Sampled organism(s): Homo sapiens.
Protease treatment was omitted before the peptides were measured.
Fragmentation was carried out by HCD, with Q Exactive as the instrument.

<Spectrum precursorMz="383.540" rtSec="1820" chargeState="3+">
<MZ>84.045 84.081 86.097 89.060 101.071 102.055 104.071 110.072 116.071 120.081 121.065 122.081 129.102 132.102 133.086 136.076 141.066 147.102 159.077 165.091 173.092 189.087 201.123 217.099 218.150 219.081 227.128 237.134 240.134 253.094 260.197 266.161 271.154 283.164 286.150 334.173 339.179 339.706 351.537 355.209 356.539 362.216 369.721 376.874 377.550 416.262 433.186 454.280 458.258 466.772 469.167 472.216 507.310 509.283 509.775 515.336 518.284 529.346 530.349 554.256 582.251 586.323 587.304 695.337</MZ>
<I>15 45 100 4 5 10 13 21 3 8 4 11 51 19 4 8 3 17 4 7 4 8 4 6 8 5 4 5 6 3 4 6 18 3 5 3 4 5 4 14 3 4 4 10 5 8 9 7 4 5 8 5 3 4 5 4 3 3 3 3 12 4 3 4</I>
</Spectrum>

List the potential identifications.
SEHDLLVHKA, probability 99%

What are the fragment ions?
86.097 (L/I immonium), 84.081 (K-NH3 immonium), 110.072 (H immonium), 84.045 (E-H2O immonium), 355.209 (y3), 582.251 (b5), 102.055 (E immonium), 469.167 (b4), 218.150 (y2), 189.087 (a2), 454.280 (y4), 466.772 (y8++), 695.337 (b6), 201.123 (y2-NH3), 458.258 (y8-NH3++), 554.256 (a5)

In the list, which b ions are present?
b4, b5 and b6.

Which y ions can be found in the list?
y2, y3, y4 and y8.